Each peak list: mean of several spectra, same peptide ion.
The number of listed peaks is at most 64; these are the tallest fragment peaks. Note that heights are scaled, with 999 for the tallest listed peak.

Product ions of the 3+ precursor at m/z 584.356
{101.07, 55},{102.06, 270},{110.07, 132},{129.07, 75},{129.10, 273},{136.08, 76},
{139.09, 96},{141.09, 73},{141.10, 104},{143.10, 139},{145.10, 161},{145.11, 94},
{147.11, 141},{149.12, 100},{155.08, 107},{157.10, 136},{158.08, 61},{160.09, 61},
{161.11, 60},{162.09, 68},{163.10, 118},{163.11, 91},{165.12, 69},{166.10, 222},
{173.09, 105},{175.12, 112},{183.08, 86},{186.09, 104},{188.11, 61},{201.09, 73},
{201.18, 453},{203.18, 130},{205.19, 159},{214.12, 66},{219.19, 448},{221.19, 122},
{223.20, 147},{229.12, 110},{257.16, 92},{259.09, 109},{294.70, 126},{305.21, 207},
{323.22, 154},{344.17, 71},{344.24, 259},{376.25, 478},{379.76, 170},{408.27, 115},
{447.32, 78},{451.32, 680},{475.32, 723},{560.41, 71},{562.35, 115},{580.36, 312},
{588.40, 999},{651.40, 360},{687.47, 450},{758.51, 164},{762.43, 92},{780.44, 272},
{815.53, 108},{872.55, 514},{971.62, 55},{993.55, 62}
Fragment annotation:
101.07: int. AG-CO
102.06: imm(E)
129.07: int. AG
129.10: int. GV-CO
157.10: int. GV
173.09: int. EA-CO
183.08: int. EA-H2O
186.09: int. AGG
201.09: int. EA
214.12: int. GGV
229.12: int. VE
305.21: intact tag
376.25: b1+
447.32: a2+
451.32: y1+
475.32: b2+
560.41: a3+
562.35: y2-H2O+
580.36: y2+
588.40: b3+
651.40: y3+
687.47: b4+
758.51: b5+
762.43: y4-H2O+
780.44: y4+
815.53: b6+
872.55: b7+
971.62: b8+
993.55: y7+
Match: [iTRAQ8plex]-AVLVAGGVEAEK[iTRAQ8plex] [99%]
Modifications: an iTRAQ 8-plex tag on the N-terminus and an iTRAQ 8-plex tag on K12; Chemical formula: C64[13C]14H135N19[15N]2O23; Theoretical neutral mass: 1750.0450 Da; Share of listed intensity explained: 60%; Bond coverage: 11 of 11; Source protein: DNA-directed RNA polymerase subunit beta (rpoB, P0A8V2); Position in protein: 977-988; Protein's organism: Escherichia coli; Order taken from the database: none

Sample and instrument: Source species: Escherichia coli. Note that fragmentation was by HCD.